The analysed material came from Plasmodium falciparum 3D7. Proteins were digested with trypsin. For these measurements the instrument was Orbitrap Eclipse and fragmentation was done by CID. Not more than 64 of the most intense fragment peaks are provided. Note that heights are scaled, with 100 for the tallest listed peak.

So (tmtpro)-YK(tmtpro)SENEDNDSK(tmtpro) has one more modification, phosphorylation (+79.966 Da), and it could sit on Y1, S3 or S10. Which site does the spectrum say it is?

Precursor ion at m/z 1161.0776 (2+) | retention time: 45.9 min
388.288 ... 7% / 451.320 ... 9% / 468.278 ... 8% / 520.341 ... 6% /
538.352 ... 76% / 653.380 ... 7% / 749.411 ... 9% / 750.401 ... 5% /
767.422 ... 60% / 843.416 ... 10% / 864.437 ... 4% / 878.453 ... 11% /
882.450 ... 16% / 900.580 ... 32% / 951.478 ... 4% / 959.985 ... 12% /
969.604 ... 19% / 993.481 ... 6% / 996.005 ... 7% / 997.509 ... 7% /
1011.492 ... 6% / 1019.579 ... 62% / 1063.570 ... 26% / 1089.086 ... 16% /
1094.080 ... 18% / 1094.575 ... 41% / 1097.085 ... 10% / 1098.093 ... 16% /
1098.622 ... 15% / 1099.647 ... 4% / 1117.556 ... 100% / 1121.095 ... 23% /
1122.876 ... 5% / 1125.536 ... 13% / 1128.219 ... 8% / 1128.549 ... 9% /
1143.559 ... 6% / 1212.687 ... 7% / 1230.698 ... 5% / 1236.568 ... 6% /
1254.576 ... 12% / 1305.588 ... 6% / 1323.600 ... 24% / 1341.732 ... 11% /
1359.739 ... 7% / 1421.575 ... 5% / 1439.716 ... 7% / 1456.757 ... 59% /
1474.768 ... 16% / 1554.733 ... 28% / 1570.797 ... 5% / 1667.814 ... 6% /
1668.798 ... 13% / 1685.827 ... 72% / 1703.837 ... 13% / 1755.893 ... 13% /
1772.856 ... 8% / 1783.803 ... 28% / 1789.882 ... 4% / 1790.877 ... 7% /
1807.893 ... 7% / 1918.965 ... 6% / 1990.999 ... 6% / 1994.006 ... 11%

Modification at S3 explains b1 at 468.278, b2 at 900.580 and y9 at 1421.575; modification at Y1 does not. There is a fit between y2 at 538.352, y4 at 767.422 and b9 at 1783.803 and S3, and none between y2 at 538.352, y4 at 767.422 and b9 at 1783.803 and S10. The modification lies on S3, hence (tmtpro)-YK(tmtpro)S(ph)ENEDNDSK(tmtpro).

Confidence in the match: 99%
Matched peaks:
  451.320 y1
  538.352 y2
  653.380 y3
  767.422 y4
  882.450 y5
  1011.492 y6
  1125.536 y7
  1254.576 y8
  1421.575 y9
  468.278 b1
  900.580 b2
  1439.716 b6
  1554.733 b7
  1783.803 b9
  520.341 y2-H2O
  749.411 y4-H2O
  750.401 y4-NH3
  864.437 y5-H2O
  993.481 y6-H2O
  1236.568 y8-H2O
  1323.600 y9-H3PO4
  1755.893 y10-H3PO4
  878.453 y10-H3PO4++
  969.604 b3-H3PO4
  1212.687 b5-H3PO4
  1341.732 b6-H3PO4
  1456.757 b7-H3PO4
  1570.797 b8-H3PO4
  1685.827 b9-H3PO4
  843.416 b9-H3PO4++
  1772.856 b10-H3PO4